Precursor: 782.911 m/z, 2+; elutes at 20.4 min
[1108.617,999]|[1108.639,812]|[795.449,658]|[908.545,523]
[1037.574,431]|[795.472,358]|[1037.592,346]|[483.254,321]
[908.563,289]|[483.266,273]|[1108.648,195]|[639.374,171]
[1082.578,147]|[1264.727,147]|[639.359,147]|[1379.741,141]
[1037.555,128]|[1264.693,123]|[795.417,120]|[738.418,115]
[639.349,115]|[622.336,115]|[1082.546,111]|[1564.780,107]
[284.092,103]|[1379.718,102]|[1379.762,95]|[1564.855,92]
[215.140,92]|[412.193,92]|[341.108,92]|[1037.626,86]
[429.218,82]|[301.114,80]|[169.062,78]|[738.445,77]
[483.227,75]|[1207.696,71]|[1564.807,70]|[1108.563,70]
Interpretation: GQDGVAELGVRPGGGPV (very strong, 99%)
PTMs: none
Calculated mass: 1563.8005 Da
Cleavages seen: 11 of 16
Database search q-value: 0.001
From protein: Immunoglobulin superfamily member 8 (IGSF8, Q969P0)
Protein's organism: Homo sapiens
Annotated peaks: 169.062 [b2-17] | 215.140 [y2] | 284.092 [b3-17] | 301.114 [b3] | 341.108 [b4-17] | 483.254 [y6] | 622.336 [y7-17] | 639.359 [y7] | 738.418 [y8] | 795.449 [y9] | 908.545 [y10] | 1037.574 [y11] | 1082.546 [b11] | 1108.617 [y12] | 1207.696 [y13] | 1264.693 [y14] | 1379.718 [y15] | 1564.807 [precursor]

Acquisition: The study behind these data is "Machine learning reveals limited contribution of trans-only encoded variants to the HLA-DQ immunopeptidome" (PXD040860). Origin (species): Homo sapiens. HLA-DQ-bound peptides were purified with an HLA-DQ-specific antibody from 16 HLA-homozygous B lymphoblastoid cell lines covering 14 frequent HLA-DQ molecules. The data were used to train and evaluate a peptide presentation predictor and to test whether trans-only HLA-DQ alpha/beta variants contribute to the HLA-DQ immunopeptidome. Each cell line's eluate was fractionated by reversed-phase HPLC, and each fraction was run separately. Sample conditions: run type: fraction series; strain: IHW09100; material: HLA-homozygous B lymphoblastoid cells; medium: RPMI with 15% fetal bovine serum and sodium pyruvate; extract: HLA-DQ-bound peptides (SPVL3 antibody affinity eluate); fraction: RP-HPLC fraction 20. No protease step here; the peptides were measured undigested. These spectra were measured on TripleTOF 5600.